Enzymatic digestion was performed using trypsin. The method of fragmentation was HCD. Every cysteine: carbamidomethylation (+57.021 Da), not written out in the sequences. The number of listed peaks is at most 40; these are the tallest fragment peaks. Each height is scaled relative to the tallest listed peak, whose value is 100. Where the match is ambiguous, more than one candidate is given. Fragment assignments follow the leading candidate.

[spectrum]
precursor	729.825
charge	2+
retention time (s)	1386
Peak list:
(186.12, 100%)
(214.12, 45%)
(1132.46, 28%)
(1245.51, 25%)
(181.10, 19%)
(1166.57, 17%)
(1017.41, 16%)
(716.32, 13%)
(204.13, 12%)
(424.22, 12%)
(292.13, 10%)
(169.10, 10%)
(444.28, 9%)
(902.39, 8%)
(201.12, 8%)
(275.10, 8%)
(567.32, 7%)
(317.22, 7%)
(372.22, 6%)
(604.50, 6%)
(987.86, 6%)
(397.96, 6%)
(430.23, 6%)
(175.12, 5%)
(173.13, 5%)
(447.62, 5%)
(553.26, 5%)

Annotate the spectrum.
y3 +NYK at 424.22, y4 +E at 553.26, y5 +Y at 716.32, y7 +AD at 902.39, y8 +D at 1017.41, y9 +D at 1132.46, y10 +I at 1245.51, b2 +NV at 214.12, a2 at 186.12

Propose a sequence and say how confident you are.
1) NVIDDADYENYK (99%)

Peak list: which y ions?
y3, y4, y5, y7, y8, y9 and y10.